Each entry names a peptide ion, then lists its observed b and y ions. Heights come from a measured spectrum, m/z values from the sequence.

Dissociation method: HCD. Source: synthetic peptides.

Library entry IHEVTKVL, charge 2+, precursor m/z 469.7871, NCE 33
132.102=909 [y1] | 231.170=250 [y2] | 240.134=50 [b4++] | 251.150=999 [b2]
354.706=40 [b6++] | 359.265=120 [y3] | 380.193=639 [b3] | 404.240=280 [b7++]
413.245=739 [y7++] | 460.313=90 [y4] | 479.261=230 [b4] | 559.381=60 [y5]
580.309=200 [b5] | 688.424=190 [y6] | 708.404=190 [b6] | 825.483=70 [y7]

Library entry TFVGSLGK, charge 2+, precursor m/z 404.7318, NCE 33
147.113=220 [y1] | 204.134=649 [y2] | 249.123=370 [b2] | 317.218=280 [y3]
404.250=230 [y4] | 461.272=749 [y5] | 560.340=999 [y6] | 707.409=100 [y7]

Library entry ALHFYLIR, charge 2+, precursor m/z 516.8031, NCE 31
175.119=70 [y1] | 185.128=20 [b2] | 288.203=20 [y2] | 322.187=220 [b3]
401.287=40 [y3] | 424.742=999 [y6++] | 469.256=30 [b4] | 481.285=70 [y7++]
564.350=280 [y4] | 632.319=20 [b5] | 711.419=599 [y5] | 745.403=20 [b6]
848.478=180 [y6]

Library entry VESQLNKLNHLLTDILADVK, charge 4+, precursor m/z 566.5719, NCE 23
147.113=55 [y1] | 216.626=14 [y4++] | 229.118=291 [b2] | 246.181=278 [y2]
273.168=166 [y5++] | 329.710=55 [y6++] | 361.208=69 [y3] | 426.238=83 [b11+++]
432.245=541 [y4] | 463.933=97 [b12+++] | 497.616=42 [b13+++] | 535.958=194 [b14+++]
545.329=555 [y5] | 573.653=28 [b15+++] | 582.312=83 [b10++] | 611.347=55 [b16+++]
638.854=69 [b11++] | 658.413=55 [y6] | 673.369=111 [b18+++] | 676.383=28 [y12++]
679.056=874 [y18+++] | 695.396=55 [b12++] | 722.071=555 [y19+++] | 745.920=55 [b13++]
773.440=55 [y7] | 803.433=999 [b14++] | 859.975=694 [b15++] | 874.488=166 [y8]
916.517=69 [b16++] | 987.572=83 [y9]

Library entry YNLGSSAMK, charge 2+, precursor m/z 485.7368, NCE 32
147.113=190 [y1] | 278.114=949 [b2] | 278.153=240 [y2] | 347.184=30 [y7++]
349.190=120 [y3] | 391.198=30 [b3] | 404.205=30 [y8++] | 436.222=160 [y4]
523.254=260 [y5] | 580.276=999 [y6] | 693.360=919 [y7] | 807.403=400 [y8]

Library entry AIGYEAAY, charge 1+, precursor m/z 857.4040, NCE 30
182.081=509 [y1] | 185.128=689 [b2] | 242.150=999 [b3] | 253.118=490 [y2]
324.155=130 [y3] | 405.213=250 [b4] | 453.198=150 [y4] | 534.256=390 [b5]
605.293=619 [b6] | 676.330=150 [b7]

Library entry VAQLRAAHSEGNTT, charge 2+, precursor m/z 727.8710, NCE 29
171.113=50 [b2] | 221.113=80 [y2] | 299.171=100 [b3] | 335.156=20 [y3]
392.178=20 [y4] | 412.255=20 [b4] | 424.248=130 [b8++] | 467.764=150 [b9++]
521.220=50 [y5] | 532.286=350 [b10++] | 560.797=260 [b11++] | 568.357=100 [b5]
578.789=10 [y11++] | 608.252=140 [y6] | 617.818=999 [b12++] | 639.394=80 [b6]
642.818=100 [y12++] | 668.342=659 [b13++] | 678.337=90 [y13++] | 710.431=260 [b7]
745.311=170 [y7] | 816.348=30 [y8] | 847.490=500 [b8] | 887.385=40 [y9]
934.522=120 [b9] | 1043.486=40 [y10] | 1063.564=110 [b10] | 1120.586=60 [b11]
1156.571=40 [y11] | 1234.629=40 [b12] | 1284.629=20 [y12]

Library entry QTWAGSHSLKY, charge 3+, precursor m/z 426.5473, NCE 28
182.081=939 [y1] | 230.114=40 [b2] | 310.176=200 [y2] | 324.179=190 [y5++]
367.695=90 [y6++] | 384.675=20 [b7++] | 396.206=749 [y7++] | 423.260=50 [y3]
431.725=999 [y8++] | 510.292=220 [y4] | 524.764=310 [y9++] | 548.780=290 [b10++]
647.351=80 [y5] | 734.383=40 [y6] | 791.405=200 [y7] | 862.442=190 [y8]

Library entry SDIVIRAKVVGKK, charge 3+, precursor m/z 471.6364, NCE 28
147.113=130 [y1] | 203.066=240 [b2] | 265.687=20 [y5++] | 275.208=20 [y2]
316.150=140 [b3] | 332.229=40 [y3] | 415.219=60 [b4] | 431.298=80 [y4]
442.272=20 [b8++] | 443.303=50 [y8++] | 491.806=50 [b9++] | 499.845=380 [y9++]
530.366=80 [y5] | 549.380=999 [y10++] | 605.922=829 [y11++] | 633.898=170 [b12++]
663.435=270 [y12++] | 684.404=20 [b6] | 755.441=10 [b7] | 883.536=20 [b8]

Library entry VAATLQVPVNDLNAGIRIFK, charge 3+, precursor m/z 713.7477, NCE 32
147.113=84 [y1] | 171.113=379 [b2] | 204.136=32 [y3++] | 242.150=358 [b3]
294.181=32 [y2] | 343.198=179 [b4] | 367.240=21 [y6++] | 456.282=32 [b5]
584.340=63 [b6] | 630.857=32 [y11++] | 683.409=84 [b7] | 728.917=999 [y13++]
733.472=63 [y6] | 778.451=326 [y14++] | 804.509=95 [y7] | 842.481=74 [y15++]
899.023=105 [y16++] | 918.552=95 [y8] | 949.547=63 [y17++] | 985.065=63 [y18++]
1031.636=105 [y9] | 1146.663=74 [y10] | 1260.706=95 [y11] | 1456.827=189 [y13]

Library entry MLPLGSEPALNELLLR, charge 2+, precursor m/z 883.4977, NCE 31
175.119=60 [y1] | 245.132=120 [b2] | 288.203=40 [y2] | 342.185=90 [b3]
401.287=30 [y3] | 455.269=20 [b4] | 512.290=30 [b5] | 514.371=50 [y4]
519.819=80 [y9++] | 599.322=10 [b6] | 643.414=30 [y5] | 712.909=30 [y13++]
728.365=20 [b7] | 757.457=90 [y6] | 761.435=529 [y14++] | 817.977=20 [y15++]
870.541=60 [y7] | 941.578=50 [y8] | 1038.631=999 [y9] | 1167.673=110 [y10]
1254.705=130 [y11] | 1311.727=390 [y12] | 1424.811=70 [y13] | 1521.864=90 [y14]

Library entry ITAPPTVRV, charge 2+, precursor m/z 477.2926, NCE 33
215.139=130 [b2] | 286.182=190 [y5++] | 334.708=999 [y6++] | 373.256=20 [y3]
474.303=80 [y4] | 571.356=879 [y5] | 668.409=859 [y6] | 739.446=639 [y7]
840.494=360 [y8]

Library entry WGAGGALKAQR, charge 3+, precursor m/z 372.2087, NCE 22
175.119=20 [y1] | 244.108=20 [b2] | 251.658=30 [y4++] | 303.178=20 [y2]
308.200=20 [y5++] | 372.230=40 [y7++] | 374.215=170 [y3] | 400.741=150 [y8++]
436.259=160 [y9++] | 464.770=999 [y10++] | 502.310=100 [y4] | 615.394=30 [y5]
800.474=20 [y8]